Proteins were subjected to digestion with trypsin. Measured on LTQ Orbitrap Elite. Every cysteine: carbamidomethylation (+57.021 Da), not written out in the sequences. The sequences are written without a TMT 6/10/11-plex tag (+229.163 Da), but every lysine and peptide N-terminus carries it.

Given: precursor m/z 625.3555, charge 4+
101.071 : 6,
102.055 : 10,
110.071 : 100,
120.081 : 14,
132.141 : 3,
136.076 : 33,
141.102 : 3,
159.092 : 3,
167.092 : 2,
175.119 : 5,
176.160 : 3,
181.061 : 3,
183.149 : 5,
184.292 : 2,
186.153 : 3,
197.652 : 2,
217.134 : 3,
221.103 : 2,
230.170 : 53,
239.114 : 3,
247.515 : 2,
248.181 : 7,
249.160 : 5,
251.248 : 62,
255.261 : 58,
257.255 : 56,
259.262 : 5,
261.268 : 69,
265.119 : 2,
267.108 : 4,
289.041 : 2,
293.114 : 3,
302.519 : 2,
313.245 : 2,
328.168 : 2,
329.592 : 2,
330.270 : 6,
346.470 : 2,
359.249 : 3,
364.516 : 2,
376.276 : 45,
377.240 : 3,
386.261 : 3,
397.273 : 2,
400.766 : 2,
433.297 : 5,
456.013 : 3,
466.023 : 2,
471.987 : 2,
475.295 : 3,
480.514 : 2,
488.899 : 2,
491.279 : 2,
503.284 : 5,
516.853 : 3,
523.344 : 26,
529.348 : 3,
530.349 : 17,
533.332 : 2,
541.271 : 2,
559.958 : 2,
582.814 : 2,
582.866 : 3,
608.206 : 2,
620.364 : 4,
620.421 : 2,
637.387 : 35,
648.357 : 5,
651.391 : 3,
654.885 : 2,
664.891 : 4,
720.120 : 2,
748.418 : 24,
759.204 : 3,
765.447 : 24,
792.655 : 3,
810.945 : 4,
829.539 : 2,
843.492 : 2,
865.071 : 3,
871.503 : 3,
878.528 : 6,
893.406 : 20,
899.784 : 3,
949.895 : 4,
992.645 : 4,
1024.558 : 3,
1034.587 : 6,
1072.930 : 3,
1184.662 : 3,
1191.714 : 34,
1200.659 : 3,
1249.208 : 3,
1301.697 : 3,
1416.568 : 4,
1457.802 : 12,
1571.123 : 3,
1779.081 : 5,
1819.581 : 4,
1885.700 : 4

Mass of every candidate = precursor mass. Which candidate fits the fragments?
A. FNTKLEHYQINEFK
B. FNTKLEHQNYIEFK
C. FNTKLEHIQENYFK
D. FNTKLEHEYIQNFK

Choose D, FNTKLEHEYIQNFK.

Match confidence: 0.99
What each peak is: 110.071: imm(H), 230.170: whole tag, 376.276: y1, 637.387: y3, 1191.714: b6, 136.076: imm(Y), 523.344: y2, 765.447: y4, 748.418: y4-NH3, 120.081: imm(F), 1457.802: b8, 102.055: imm(E), 101.071: imm(Q), 878.528: y5, 620.364: y3-NH3, 810.945: b9++, 664.891: b7++, 1024.558: y6-NH3, 359.249: y1-NH3, 475.295: b4++, 377.240: b1, 491.279: b2